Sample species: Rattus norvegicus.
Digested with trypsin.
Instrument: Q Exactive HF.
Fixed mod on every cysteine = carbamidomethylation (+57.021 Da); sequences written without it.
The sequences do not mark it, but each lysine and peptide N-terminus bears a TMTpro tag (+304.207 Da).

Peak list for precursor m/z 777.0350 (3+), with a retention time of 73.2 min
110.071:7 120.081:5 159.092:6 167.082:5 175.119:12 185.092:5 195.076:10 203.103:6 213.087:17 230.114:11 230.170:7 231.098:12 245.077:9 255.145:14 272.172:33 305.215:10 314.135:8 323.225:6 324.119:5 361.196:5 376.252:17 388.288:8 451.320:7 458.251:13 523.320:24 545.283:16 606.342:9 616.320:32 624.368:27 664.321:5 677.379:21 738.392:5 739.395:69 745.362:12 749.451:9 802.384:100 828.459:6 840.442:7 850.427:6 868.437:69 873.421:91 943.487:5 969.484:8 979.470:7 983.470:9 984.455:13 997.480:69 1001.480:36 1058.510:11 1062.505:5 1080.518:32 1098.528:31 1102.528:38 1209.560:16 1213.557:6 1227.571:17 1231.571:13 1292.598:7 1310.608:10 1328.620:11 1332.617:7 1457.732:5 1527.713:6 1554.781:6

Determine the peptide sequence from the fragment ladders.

The precursor ion (m/z 777.0350, charge 3+) has a neutral mass of 2328.083 Da.

y ions in order from the C-terminus, measured from water plus a proton (19.018):
y1 175.119: +156.101 = R
y2 272.172: +97.053 = P
y3 458.251: +186.079 = W
y4 545.283: +87.032 = S
y5 616.320: +71.037 = A
y6 745.362: +129.042 = E
y7 802.384: +57.022 = G
y8 873.421: +71.037 = A
y9 1001.480: +128.059 = Q
y10 1102.528: +101.048 = T
y11 1231.571: +129.043 = E
y12 1332.617: +101.046 = T
The gap from the last y ion to the whole peptide (MH+) is 996.47, which corresponds to unidentified residues

We read the b series from the N-terminus, starting from a proton (1.007):
b1 376.252: +375.245 = A with the terminal +304.21
b2 523.320: +147.068 = F
b3 624.368: +101.048 = T
b4 739.395: +115.027 = D
b5 868.437: +129.042 = E
b6 997.480: +129.043 = E
b7 1098.528: +101.048 = T
b8 1227.571: +129.043 = E
b9 1328.620: +101.049 = T
b11 1527.713: +199.093 = a gap that fits A + Q (order open)

The matching peptide is AFTDEETETQAGEASWPR; 2328.083 Da is its calculated mass.

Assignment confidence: 0.99
Peak labels: 802.384 is y7, 873.421 is y8, 868.437 is b5, 739.395 is b4, 997.480 is b6, 1102.528 is y10, 1001.480 is y9, 272.172 is y2, 616.320 is y5, 1080.518 is b7-18, 1098.528 is b7, 624.368 is b3, 523.320 is b2, 376.252 is b1, 1227.571 is b8, 213.087 is int(ET-18), 1209.560 is b8-18, 545.283 is y4, 255.145 is y2-17, 984.455 is y9-17, 458.251 is y3, 1231.571 is y11, 745.362 is y6, 175.119 is y1, 231.098 is int(ET), 230.114 is int(TQ), 1328.620 is b9, 1310.608 is b9-18, 305.215 is cleaved tag, 983.470 is y9-18, 245.077 is int(DE), 969.484 is a6, 979.470 is b6-18, 1332.617 is y12, 840.442 is a5, 203.103 is int(ET-28), 1213.557 is y11-18, 159.092 is immonium W, 1527.713 is b11, 850.427 is b5-18, 120.081 is immonium F